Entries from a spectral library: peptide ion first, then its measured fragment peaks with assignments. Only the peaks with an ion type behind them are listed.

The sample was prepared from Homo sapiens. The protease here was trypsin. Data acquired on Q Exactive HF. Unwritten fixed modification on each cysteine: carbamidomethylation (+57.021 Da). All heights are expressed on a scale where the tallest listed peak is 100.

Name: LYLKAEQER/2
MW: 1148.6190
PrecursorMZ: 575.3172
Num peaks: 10
136.0758 53 Y immonium
175.1190 31 y1
249.1603 81 a2
277.1541 51 b2
380.7012 19 y6++
437.2419 13 y7++
561.2657 15 y4
632.3013 100 y5
760.3965 73 y6
873.4811 55 y7
Chance of being right: 0.99

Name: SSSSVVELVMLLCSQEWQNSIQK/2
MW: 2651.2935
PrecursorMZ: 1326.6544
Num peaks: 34
159.0917 12 W immonium
229.1184 21 VE internal
244.0930 12 b3-H2O
257.1597 22 y2-H2O
258.1439 54 y2-NH3
275.1715 48 y2
331.1230 36 b4-H2O
388.2544 21 y3
420.2071 11 a5
430.1903 90 b5-H2O
441.2693 18 VVEL internal
448.2018 15 b5
475.2870 52 y4
505.1665 12 CSQE internal
529.2610 42 b6-H2O
547.2717 22 b6
589.3304 96 y5
658.3018 46 b7-H2O
676.3113 39 b7
699.3874 15 y6-H2O
717.3835 56 y6
771.3794 63 b8-H2O
789.3937 55 b8
870.4519 42 b9-H2O
888.4668 70 b9
903.4691 94 y7
1001.4931 16 b10-H2O
1019.4933 37 b10
1032.5039 42 y8
1247.5875 51 y10
1390.6080 19 y11-NH3
1407.6370 100 y11
1520.7054 68 y12
1764.8193 60 y14
Chance of being right: 0.99

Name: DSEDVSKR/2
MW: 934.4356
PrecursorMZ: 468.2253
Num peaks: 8
175.0709 70 a2
175.1181 54 y1
203.0667 19 b2
358.1881 27 y6-H2O++
390.2440 34 y3
489.3155 37 y4
604.3401 100 y5
733.3738 22 y6
Chance of being right: 0.99

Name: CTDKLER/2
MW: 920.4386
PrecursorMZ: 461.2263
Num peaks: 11
133.0430 44 a1
175.1195 93 y1
234.0913 50 a2
304.1625 20 y2
381.2110 14 y6++
417.2453 61 y3
452.2229 18 precursor-H2O++
452.7136 19 precursor-NH3++
545.3432 75 y4
660.3696 100 y5
761.4133 51 y6
Chance of being right: 0.99